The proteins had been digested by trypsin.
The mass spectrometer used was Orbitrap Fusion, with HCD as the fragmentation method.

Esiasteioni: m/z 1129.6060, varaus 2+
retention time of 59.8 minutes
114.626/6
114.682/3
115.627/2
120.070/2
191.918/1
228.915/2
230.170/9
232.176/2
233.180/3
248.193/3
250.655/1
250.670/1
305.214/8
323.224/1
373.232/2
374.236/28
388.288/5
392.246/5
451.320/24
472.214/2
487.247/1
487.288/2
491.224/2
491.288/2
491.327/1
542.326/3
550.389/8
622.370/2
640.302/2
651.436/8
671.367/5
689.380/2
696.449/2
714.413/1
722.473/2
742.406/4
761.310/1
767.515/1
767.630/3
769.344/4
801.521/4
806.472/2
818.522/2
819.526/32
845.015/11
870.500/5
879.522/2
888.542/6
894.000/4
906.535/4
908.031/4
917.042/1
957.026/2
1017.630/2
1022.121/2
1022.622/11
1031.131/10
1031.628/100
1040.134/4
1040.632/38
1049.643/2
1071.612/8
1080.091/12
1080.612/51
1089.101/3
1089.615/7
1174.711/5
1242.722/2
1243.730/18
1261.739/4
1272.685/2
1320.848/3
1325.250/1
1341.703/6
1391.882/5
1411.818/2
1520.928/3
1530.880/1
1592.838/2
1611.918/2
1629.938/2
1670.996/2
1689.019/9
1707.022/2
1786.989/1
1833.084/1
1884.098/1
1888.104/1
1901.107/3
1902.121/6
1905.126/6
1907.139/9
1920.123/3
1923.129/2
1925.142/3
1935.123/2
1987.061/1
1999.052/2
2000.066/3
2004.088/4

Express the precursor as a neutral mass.
2257.197 Da [(m/z − 1.00728) × 2].

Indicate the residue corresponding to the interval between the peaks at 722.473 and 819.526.
Taking the difference yields 97.053, in agreement with proline (P), residue mass 97.053.

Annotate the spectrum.
y1+ +K(tmtpro) (451.320), y2+ +V (550.389), y3+ +T (651.436), y4+ +A (722.473), y5+ +P (819.526), y11+ (1786.989), y11++ (894.000), b1+ +(tmtpro)-S(ph) (472.214), b3+ +PA (640.302), b4+ +E (769.344), b6+ +AK(tmtpro) (1272.685), y5-H2O+ (801.521), y6-H3PO4+ (888.542), y7-H3PO4+ (1320.848), y8-H3PO4+ (1391.882), y8-H3PO4++ (696.449), y9-H3PO4+ (1520.928), y11-H3PO4+ (1689.019), y11-H3PO4++ (845.015), b3-H3PO4+ (542.326), b4-H3PO4+ (671.367), b5-H3PO4+ (742.406), b6-H3PO4+ (1174.711), b7-H3PO4+ (1341.703), prec-H3PO4++ (1080.612), cleaved tag (305.214)

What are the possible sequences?
(tmtpro)-S(ph)PAEAK(tmtpro)S(ph)PATVK(tmtpro) - confident

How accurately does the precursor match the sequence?
The deviation from the calculated m/z of 1129.6044 is +1.4 ppm.